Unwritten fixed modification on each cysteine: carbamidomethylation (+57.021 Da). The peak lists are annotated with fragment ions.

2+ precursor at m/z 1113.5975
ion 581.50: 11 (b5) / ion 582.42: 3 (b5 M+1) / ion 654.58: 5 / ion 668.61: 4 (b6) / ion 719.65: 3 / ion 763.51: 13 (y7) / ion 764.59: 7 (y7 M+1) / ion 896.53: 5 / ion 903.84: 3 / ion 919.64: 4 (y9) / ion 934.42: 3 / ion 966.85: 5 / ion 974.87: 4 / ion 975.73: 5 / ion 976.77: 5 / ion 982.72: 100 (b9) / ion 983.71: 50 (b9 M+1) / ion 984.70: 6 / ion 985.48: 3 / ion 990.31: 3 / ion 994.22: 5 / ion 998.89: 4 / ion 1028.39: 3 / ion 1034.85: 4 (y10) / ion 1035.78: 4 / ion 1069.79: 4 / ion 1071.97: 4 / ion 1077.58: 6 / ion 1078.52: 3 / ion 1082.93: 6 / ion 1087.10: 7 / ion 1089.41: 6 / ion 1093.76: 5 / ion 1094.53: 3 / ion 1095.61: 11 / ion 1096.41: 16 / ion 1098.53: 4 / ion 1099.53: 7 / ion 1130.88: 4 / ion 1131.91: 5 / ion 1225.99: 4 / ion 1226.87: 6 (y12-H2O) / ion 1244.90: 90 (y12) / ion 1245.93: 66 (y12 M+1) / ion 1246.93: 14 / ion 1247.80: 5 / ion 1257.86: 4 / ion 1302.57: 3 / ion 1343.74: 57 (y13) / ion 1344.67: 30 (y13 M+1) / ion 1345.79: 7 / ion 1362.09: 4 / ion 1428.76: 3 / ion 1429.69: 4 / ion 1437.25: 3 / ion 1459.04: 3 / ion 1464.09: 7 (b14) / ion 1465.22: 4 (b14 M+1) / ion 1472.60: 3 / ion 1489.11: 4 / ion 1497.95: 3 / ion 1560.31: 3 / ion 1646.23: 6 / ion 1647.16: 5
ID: [Acetyl]-PTLNISTNVPLDGVSTSDILK (confidence 0.90)
Mods: acetylation on the N-terminus; Elemental formula: C97H164N24O35; Theoretical neutral mass: 2225.1791 Da; Precursor error: +0.6 ppm; Cleavages seen: 7 of 20; Stretches of unproven order: P1-I5, T7-N8, P10-L11, G13-V14, S15-K21

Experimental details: Sample organism: Selaginella moellendorffii. Experimental condition: run type: fraction series; material: green tissue; extract: native protein extract, size exclusion chromatography; fraction: SEC fraction 30. The digest was prepared with trypsin. The instrument was Orbitrap Fusion Lumos. Low-resolution MS/MS; allow 0.5 m/z on fragment masses.